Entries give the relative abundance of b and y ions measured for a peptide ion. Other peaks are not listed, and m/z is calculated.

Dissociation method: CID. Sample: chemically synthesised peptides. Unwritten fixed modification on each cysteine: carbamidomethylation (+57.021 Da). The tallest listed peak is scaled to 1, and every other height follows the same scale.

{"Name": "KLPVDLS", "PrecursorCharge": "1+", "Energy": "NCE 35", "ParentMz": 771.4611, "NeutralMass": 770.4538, "msms": [[334.161, 0.02, "y3"], [438.307, 0.06, "b4"], [530.282, 1.00, "y5"], [553.334, 0.33, "b5"], [643.366, 0.24, "y6"], [666.419, 0.54, "b6"]]}

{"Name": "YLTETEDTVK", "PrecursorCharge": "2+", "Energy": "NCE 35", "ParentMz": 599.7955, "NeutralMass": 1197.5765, "msms": [[277.155, 0.15, "b2"], [347.229, 0.02, "y3"], [378.202, 0.04, "b3"], [461.722, 0.03, "y8++"], [462.256, 0.04, "y4"], [507.245, 0.02, "b4"], [591.298, 1.00, "y5"], [692.346, 0.11, "y6"], [821.389, 0.10, "y7"], [852.362, 0.01, "b7"], [922.436, 0.69, "y8"], [1035.520, 0.02, "y9"]]}

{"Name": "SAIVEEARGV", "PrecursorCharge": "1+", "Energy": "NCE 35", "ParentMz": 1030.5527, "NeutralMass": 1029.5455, "msms": [[331.209, 0.01, "y3"], [371.229, 0.04, "b4"], [402.246, 0.40, "y4"], [500.271, 0.04, "b5"], [531.289, 0.34, "y5"], [629.314, 0.08, "b6"], [660.331, 0.04, "y6"], [700.351, 0.12, "b7"], [759.400, 0.10, "y7"], [856.452, 1.00, "b8"], [872.484, 0.07, "y8"], [913.474, 0.19, "b9"], [943.521, 0.04, "y9"]]}

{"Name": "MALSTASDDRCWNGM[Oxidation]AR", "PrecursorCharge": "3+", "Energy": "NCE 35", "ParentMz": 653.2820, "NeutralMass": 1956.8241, "msms": [[203.085, 0.07, "b2"], [316.169, 0.11, "b3"], [375.671, 0.01, "y6++"], [403.201, 0.05, "b4"], [450.213, 0.03, "y4"], [455.687, 0.07, "y7++"], [504.249, 0.04, "b5"], [533.737, 0.03, "y8++"], [564.256, 0.05, "y5"], [575.286, 0.04, "b6"], [591.251, 0.15, "y9++"], [604.755, 0.04, "b11++"], [692.280, 0.34, "y11++"], [697.795, 0.03, "b12++"], [727.799, 0.42, "y12++"], [750.335, 0.02, "y6"], [754.816, 0.05, "b13++"], [777.345, 0.02, "b8"], [778.322, 0.45, "y13++"], [783.327, 0.02, "b14++"], [821.839, 1.00, "y14++"], [856.845, 0.01, "b15++"], [878.380, 0.89, "y15++"], [892.372, 0.01, "b9"], [910.366, 0.01, "y7"], [913.899, 0.31, "y16++"]]}

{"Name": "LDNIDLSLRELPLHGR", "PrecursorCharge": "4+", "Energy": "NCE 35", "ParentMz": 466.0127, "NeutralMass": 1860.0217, "msms": [[185.103, 0.01, "y3++"], [229.118, 0.13, "b2"], [232.140, 0.01, "y2"], [290.172, 0.05, "y5++"], [343.161, 0.04, "b3"], [346.714, 0.07, "y6++"], [364.221, 0.02, "y9+++"], [369.199, 0.05, "y3"], [393.232, 0.11, "y10+++"], [411.235, 0.02, "y7++"], [430.926, 0.29, "y11+++"], [456.245, 0.03, "b4"], [469.269, 0.08, "y12+++"], [482.283, 0.02, "y4"], [506.963, 0.22, "y13+++"], [545.828, 1.00, "y9++"], [571.272, 0.06, "b5"], [579.336, 0.13, "y5"], [583.320, 0.53, "y15+++"], [585.312, 0.02, "b10++"], [589.344, 0.10, "y10++"], [641.854, 0.01, "b11++"], [645.886, 0.03, "y11++"], [703.399, 0.32, "y12++"], [759.941, 0.04, "y13++"]]}

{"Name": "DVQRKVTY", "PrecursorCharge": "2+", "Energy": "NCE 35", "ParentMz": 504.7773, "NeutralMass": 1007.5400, "msms": [[182.081, 0.15, "y1"], [215.103, 0.10, "b2"], [283.129, 0.54, "y2"], [333.700, 0.02, "y5++"], [343.161, 0.06, "b3"], [363.716, 0.32, "b6++"], [382.197, 0.04, "y3"], [397.730, 0.23, "y6++"], [414.240, 0.31, "b7++"], [447.264, 1.00, "y7++"], [499.262, 0.04, "b4"], [510.292, 0.01, "y4"], [627.357, 0.29, "b5"], [666.393, 0.10, "y5"], [726.426, 0.68, "b6"], [794.452, 0.15, "y6"], [827.473, 0.03, "b7"]]}

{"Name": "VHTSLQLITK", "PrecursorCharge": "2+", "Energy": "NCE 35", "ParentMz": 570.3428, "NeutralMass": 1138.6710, "msms": [[237.135, 0.47, "b2"], [248.160, 0.05, "y2"], [338.182, 0.09, "b3"], [361.245, 0.02, "y3"], [474.329, 0.03, "y4"], [520.809, 0.23, "y9++"], [538.298, 0.04, "b5"], [602.387, 0.05, "y5"], [666.357, 0.02, "b6"], [715.471, 0.05, "y6"], [779.441, 0.04, "b7"], [802.503, 0.22, "y7"], [892.525, 0.08, "b8"], [903.551, 1.00, "y8"], [993.573, 0.03, "b9"]]}

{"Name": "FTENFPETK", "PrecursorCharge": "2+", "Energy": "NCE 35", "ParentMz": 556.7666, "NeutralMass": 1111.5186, "msms": [[248.160, 0.15, "y2"], [249.123, 0.29, "b2"], [377.203, 0.03, "y3"], [378.166, 0.05, "b3"], [474.256, 0.98, "y4"], [492.209, 0.40, "b4"], [621.324, 0.33, "y5"], [639.277, 0.28, "b5"], [735.367, 0.38, "y6"], [736.330, 0.15, "b6"], [864.410, 1.00, "y7"], [865.373, 0.52, "b7"], [965.457, 0.14, "y8"], [966.420, 0.11, "b8"]]}

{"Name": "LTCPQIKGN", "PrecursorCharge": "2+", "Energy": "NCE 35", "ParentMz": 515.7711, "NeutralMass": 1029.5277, "msms": [[190.082, 0.02, "y2"], [215.139, 0.09, "b2"], [216.134, 0.03, "y4++"], [280.164, 0.01, "y5++"], [318.177, 0.17, "y3"], [328.690, 0.03, "y6++"], [375.170, 0.15, "b3"], [408.705, 1.00, "y7++"], [421.234, 0.04, "b7++"], [431.261, 0.07, "y4"], [449.744, 0.09, "b8++"], [459.229, 0.19, "y8++"], [472.222, 0.11, "b4"], [559.320, 0.05, "y5"], [600.281, 0.02, "b5"], [656.373, 0.79, "y6"], [713.365, 0.10, "b6"], [816.403, 0.25, "y7"], [841.460, 0.06, "b7"], [898.482, 0.06, "b8"]]}

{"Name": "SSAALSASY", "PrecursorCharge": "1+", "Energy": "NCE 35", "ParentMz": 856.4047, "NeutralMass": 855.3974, "msms": [[269.113, 0.01, "y2"], [317.146, 0.04, "b4"], [427.182, 0.04, "y4"], [430.230, 0.27, "b5"], [517.262, 0.23, "b6"], [540.266, 0.17, "y5"], [588.299, 0.70, "b7"], [611.304, 0.11, "y6"], [675.331, 1.00, "b8"], [682.341, 0.09, "y7"], [769.373, 0.07, "y8"]]}

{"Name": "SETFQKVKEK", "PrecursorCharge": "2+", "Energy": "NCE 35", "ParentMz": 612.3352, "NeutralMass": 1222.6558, "msms": [[217.082, 0.06, "b2"], [276.155, 0.17, "y2"], [318.130, 0.10, "b3"], [380.240, 0.02, "y6++"], [404.250, 0.12, "y3"], [453.774, 0.04, "y7++"], [474.761, 0.02, "b8++"], [503.319, 0.19, "y4"], [504.298, 1.00, "y8++"], [539.282, 0.21, "b9++"], [568.819, 0.10, "y9++"], [593.257, 0.10, "b5"], [631.414, 0.15, "y5"], [721.352, 0.08, "b6"], [759.472, 0.15, "y6"], [820.420, 0.37, "b7"], [906.541, 0.10, "y7"], [948.515, 0.15, "b8"], [1007.588, 0.12, "y8"], [1077.557, 0.25, "b9"]]}

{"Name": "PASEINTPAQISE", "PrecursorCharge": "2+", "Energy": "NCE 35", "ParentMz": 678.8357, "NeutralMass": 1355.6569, "msms": [[235.092, 0.12, "y2"], [348.177, 0.07, "y3"], [385.172, 0.03, "b4"], [476.235, 0.04, "y4"], [498.256, 0.12, "b5"], [547.272, 0.04, "y5"], [612.299, 0.20, "b6"], [644.325, 1.00, "y6"], [713.346, 0.49, "b7"], [745.373, 0.18, "y7"], [810.399, 0.02, "b8"], [859.416, 0.13, "y8"], [881.436, 0.06, "b9"], [972.500, 0.04, "y9"], [1009.495, 0.16, "b10"], [1101.542, 0.02, "y10"], [1122.579, 0.33, "b11"], [1209.611, 0.05, "b12"]]}